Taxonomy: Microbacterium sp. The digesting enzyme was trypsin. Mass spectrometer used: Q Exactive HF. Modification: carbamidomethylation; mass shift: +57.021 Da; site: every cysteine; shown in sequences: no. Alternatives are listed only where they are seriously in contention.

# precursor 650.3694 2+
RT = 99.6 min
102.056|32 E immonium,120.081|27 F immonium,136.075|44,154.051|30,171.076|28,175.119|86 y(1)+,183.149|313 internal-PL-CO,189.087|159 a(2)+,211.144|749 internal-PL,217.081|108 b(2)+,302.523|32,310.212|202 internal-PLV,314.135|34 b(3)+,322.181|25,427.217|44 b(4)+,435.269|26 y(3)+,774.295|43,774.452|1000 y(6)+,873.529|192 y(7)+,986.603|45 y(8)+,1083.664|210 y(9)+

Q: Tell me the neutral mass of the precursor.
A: Take the m/z, subtract 1.00728, multiply what remains by 2, and you get 1298.724 Da.

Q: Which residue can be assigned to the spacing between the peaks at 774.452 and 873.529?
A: With a residue mass of 99.068, valine (V) matches the gap of 99.077.

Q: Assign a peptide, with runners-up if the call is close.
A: SEPLVPLELFR
Chance of being right: 0.99

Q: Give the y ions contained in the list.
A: y1, y3, y6, y7, y8 and y9.

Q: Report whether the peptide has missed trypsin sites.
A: None were missed.

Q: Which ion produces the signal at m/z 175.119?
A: The peak at m/z 175.119 belongs to y(1)+, i.e. the last residue (R), charge 1+.